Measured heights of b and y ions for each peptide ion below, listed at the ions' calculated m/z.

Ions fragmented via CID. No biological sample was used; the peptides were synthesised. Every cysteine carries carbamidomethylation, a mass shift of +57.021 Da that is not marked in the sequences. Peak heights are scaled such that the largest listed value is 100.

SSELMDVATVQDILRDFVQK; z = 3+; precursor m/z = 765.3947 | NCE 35
[
- 261.158[2] [y4++]
- 275.171[3] [y2]
- 304.114[3] [b3]
- 374.240[2] [y3]
- 417.198[8] [b4]
- 509.806[2] [y8++]
- 521.308[3] [y4]
- 548.238[7] [b5]
- 636.335[4] [y5]
- 663.265[5] [b6]
- 731.407[9] [y12++]
- 816.459[11] [y14++]
- 833.371[3] [b8]
- 873.973[71] [y15++]
- 887.438[1] [b16++]
- 905.520[5] [y7]
- 934.419[4] [b9]
- 939.493[100] [y16++]
- 960.972[1] [b17++]
- 996.035[60] [y17++]
- 1018.604[9] [y8]
- 1033.487[8] [b10]
- 1060.556[29] [y18++]
- 1074.536[4] [b19++]
- 1261.690[1] [y10]
]

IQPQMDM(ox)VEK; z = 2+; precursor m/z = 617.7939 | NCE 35
[
- 242.150[21] [b2]
- 276.155[1] [y2]
- 319.147[1] [y5++]
- 339.203[1] [b3]
- 375.224[1] [y3]
- 448.696[1] [y7++]
- 467.261[1] [b4]
- 497.223[75] [y8++]
- 522.259[1] [y4]
- 561.252[1] [y9++]
- 598.302[1] [b5]
- 637.286[1] [y5]
- 713.329[1] [b6]
- 768.327[1] [y6]
- 860.364[1] [b7]
- 896.385[1] [y7]
- 959.432[1] [b8]
- 993.438[100] [y8]
- 1088.475[1] [b9]
- 1121.497[1] [y9]
]

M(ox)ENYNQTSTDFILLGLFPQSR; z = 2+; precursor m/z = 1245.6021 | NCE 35
[
- 390.210[1] [y3]
- 391.128[1] [b3]
- 487.262[43] [y4]
- 554.192[4] [b4]
- 634.331[44] [y5]
- 668.234[2] [b5]
- 703.396[1] [y12++]
- 747.415[9] [y6]
- 796.293[5] [b6]
- 797.435[3] [y14++]
- 804.436[100] [y7]
- 847.959[1] [y15++]
- 897.341[2] [b7]
- 911.989[1] [y16++]
- 917.520[35] [y8]
- 984.373[3] [b8]
- 1030.604[51] [y9]
- 1050.542[2] [y18++]
- 1085.420[1] [b9]
- 1143.688[10] [y10]
- 1200.447[7] [b10]
- 1290.757[9] [y11]
- 1347.516[4] [b11]
- 1405.784[6] [y12]
- 1460.600[10] [b12]
- 1506.832[4] [y13]
- 1573.684[8] [b13]
- 1593.864[9] [y14]
- 1686.768[11] [b14]
- 1694.911[7] [y15]
- 1743.789[1] [b15]
- 1822.970[4] [y16]
- 1856.874[5] [b16]
- 1937.013[2] [y17]
]

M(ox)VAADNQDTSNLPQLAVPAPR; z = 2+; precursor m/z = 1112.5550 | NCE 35
[
- 318.148[1] [b3]
- 343.209[1] [y3]
- 389.185[1] [b4]
- 440.262[69] [y4]
- 504.212[3] [b5]
- 531.327[1] [y10++]
- 539.330[38] [y5]
- 588.348[1] [y11++]
- 610.367[18] [y6]
- 618.255[1] [b6]
- 682.388[1] [y13++]
- 723.451[9] [y7]
- 746.314[2] [b7]
- 803.931[1] [y15++]
- 851.510[2] [y8]
- 861.341[5] [b8]
- 918.466[1] [y17++]
- 948.562[100] [y9]
- 953.984[2] [y18++]
- 962.388[3] [b9]
- 989.503[2] [y19++]
- 1039.037[1] [y20++]
- 1049.420[5] [b10]
- 1061.647[13] [y10]
- 1163.463[5] [b11]
- 1175.690[9] [y11]
- 1262.722[7] [y12]
- 1276.547[44] [b12]
- 1363.769[7] [y13]
- 1478.796[8] [y14]
- 1501.659[4] [b14]
- 1606.855[3] [y15]
- 1614.743[8] [b15]
- 1685.780[16] [b16]
- 1720.898[7] [y16]
- 1784.848[49] [b17]
- 1835.925[3] [y17]
- 1881.901[1] [b18]
- 1906.962[1] [y18]
- 1952.938[5] [b19]
- 1977.999[1] [y19]
]

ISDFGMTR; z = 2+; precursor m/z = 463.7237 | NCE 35
[
- 175.119[5] [y1]
- 201.123[25] [b2]
- 276.167[8] [y2]
- 306.152[1] [y5++]
- 316.150[16] [b3]
- 363.666[3] [y6++]
- 407.182[11] [y7++]
- 407.207[11] [y3]
- 520.240[5] [b5]
- 611.297[29] [y5]
- 651.281[4] [b6]
- 726.324[100] [y6]
- 752.328[2] [b7]
- 813.356[42] [y7]
]

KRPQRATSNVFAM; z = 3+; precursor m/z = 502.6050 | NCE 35
[
- 143.105[1] [b2++]
- 150.058[6] [y1]
- 221.095[10] [y2]
- 285.203[1] [b2]
- 333.712[1] [b5++]
- 368.164[3] [y3]
- 369.230[2] [b6++]
- 382.256[1] [b3]
- 463.270[1] [b8++]
- 467.232[1] [y4]
- 510.315[1] [b4]
- 520.291[2] [b9++]
- 562.779[1] [y10++]
- 569.826[35] [b10++]
- 581.275[1] [y5]
- 611.306[1] [y11++]
- 643.360[100] [b11++]
- 666.416[2] [b5]
- 668.307[1] [y6]
- 678.878[95] [b12++]
- 689.356[1] [y12++]
- 737.453[1] [b6]
- 769.355[1] [y7]
- 838.501[3] [b7]
- 840.392[4] [y8]
]

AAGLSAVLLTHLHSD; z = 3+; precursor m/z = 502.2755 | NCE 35
[
- 143.081[1] [b2]
- 200.103[3] [b3]
- 221.077[1] [y2]
- 236.114[1] [y4++]
- 313.187[5] [b4]
- 355.167[1] [y6++]
- 358.136[1] [y3]
- 400.219[1] [b5]
- 411.709[2] [y7++]
- 468.251[2] [y8++]
- 471.220[2] [y4]
- 471.256[2] [b6]
- 517.785[3] [y9++]
- 517.803[3] [b11++]
- 553.304[9] [y10++]
- 570.325[1] [b7]
- 574.345[1] [b12++]
- 596.820[33] [y11++]
- 608.279[1] [y5]
- 642.875[1] [b13++]
- 653.362[8] [y12++]
- 681.872[100] [y13++]
- 683.409[2] [b8]
- 686.391[10] [b14++]
- 709.326[1] [y6]
- 717.391[14] [y14++]
- 796.493[1] [b9]
- 822.410[1] [y7]
- 897.540[1] [b10]
- 935.495[1] [y8]
- 1034.563[1] [y9]
- 1034.599[1] [b11]
- 1105.600[1] [y10]
- 1147.683[1] [b12]
]